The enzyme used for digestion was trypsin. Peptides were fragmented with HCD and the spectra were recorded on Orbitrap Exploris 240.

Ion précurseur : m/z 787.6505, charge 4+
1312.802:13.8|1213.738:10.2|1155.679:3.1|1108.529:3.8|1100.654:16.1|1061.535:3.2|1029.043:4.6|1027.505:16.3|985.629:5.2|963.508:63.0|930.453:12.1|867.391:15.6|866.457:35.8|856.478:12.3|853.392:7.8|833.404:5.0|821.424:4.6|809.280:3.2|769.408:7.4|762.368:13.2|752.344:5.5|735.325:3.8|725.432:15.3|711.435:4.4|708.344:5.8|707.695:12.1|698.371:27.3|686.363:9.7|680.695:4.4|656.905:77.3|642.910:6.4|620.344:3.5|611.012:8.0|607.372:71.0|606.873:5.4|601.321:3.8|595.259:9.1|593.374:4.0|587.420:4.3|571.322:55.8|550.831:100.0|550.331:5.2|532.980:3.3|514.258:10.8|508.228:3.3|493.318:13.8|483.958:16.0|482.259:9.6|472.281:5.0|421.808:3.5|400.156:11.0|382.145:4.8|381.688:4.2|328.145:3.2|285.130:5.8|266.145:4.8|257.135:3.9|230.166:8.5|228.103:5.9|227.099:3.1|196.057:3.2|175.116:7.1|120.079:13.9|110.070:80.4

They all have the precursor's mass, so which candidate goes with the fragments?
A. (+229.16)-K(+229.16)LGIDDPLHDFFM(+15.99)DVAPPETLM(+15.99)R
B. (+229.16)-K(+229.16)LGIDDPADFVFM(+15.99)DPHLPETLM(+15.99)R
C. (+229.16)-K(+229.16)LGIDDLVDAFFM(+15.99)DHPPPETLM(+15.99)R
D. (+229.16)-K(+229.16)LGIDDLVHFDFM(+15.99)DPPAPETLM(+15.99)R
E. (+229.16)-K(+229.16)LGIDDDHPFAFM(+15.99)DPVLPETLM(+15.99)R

D

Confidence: 0.99
Annotation:
| m/z | ion |
|---|---|
| 110.070 | imm(H) |
| 120.079 | imm(F) |
| 175.116 | y1 |
| 227.099 | int PE |
| 230.166 | intact tag |
| 257.135 | int HF-CO |
| 266.145 | int PPA |
| 285.130 | int HF |
| 328.145 | int PET |
| 381.688 | y6++ |
| 400.156 | int HFD |
| 472.281 | y4-CH4SO |
| 482.259 | y9-CH4SO++ |
| 483.958 | b9+++ |
| 493.318 | b5++ |
| 514.258 | y9++ |
| 532.980 | b10+++ |
| 550.831 | b6++ |
| 571.322 | b11+++ |
| 587.420 | b1 |
| 601.321 | y5-CH4SO |
| 607.372 | b7++ |
| 620.344 | b12+++ |
| 656.905 | b8++ |
| 698.371 | y6-CH4SO |
| 707.695 | b14+++ |
| 725.432 | b9++ |
| 762.368 | y6 |
| 769.408 | y7-CH4SO |
| 833.404 | y7 |
| 856.478 | b11++ |
| 866.457 | y8-CH4SO |
| 930.453 | y8 |
| 963.508 | y9-CH4SO |
| 985.629 | b5 |
| 1027.505 | y9 |
| 1100.654 | b6 |
| 1213.738 | b7 |
| 1312.802 | b8 |